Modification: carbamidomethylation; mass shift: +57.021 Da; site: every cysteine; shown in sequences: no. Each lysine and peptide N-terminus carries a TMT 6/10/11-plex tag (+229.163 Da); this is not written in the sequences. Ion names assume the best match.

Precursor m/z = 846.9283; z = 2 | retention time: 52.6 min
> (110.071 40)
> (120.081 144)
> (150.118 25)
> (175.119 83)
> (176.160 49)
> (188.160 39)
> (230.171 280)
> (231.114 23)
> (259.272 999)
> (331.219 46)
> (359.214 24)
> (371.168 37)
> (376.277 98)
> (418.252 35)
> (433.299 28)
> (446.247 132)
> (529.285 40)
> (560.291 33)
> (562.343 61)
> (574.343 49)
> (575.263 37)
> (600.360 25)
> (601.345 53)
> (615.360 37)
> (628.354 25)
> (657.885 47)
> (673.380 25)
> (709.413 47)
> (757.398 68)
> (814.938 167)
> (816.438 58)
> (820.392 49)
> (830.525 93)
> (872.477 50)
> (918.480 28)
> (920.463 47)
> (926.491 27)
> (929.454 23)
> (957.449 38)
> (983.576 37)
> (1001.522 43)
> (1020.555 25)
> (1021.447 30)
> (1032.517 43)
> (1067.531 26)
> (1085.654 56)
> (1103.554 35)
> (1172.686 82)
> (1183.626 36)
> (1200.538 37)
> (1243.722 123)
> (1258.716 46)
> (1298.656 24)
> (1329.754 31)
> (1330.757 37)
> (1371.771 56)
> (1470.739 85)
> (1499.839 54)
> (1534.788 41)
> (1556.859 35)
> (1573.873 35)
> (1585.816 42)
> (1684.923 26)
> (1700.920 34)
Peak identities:
mz,ion
376.277,y1
562.343,y3
709.413,y4
872.477,y5
1001.522,y6
331.219,b1
446.247,b2
1183.626,y8-CH4SO
1298.656,y9-CH4SO
529.285,b3-CH4SO
628.354,b4-CH4SO
757.398,b5-CH4SO
920.463,b6-CH4SO
1067.531,b7-CH4SO
418.252,a2
814.938,precursor-CH4SO^2+
120.081,imm(F)
230.171,intact tag
ID: TDM(ox)VEYFGEK
Assignment confidence: 99%
Also possible: none in contention
Modifications: oxidation on M3
Precursor error: -3.6 ppm
Intensity explained: 32%
Cleavages seen: 7 of 9
Protein: 5-methyltetrahydropteroyltriglutamate--homocysteine methyltransferase (metE, P80877)
Residues: 492-501
Organism: Bacillus subtilis
Observed mass: 1691.842 Da
Order taken from the database: M3-V4, G8-E9

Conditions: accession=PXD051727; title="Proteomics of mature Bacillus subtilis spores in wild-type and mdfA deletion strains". The sample analysed here came from Bacillus subtilis PY79. Peptides were produced with trypsin as the protease. Run on Orbitrap Fusion.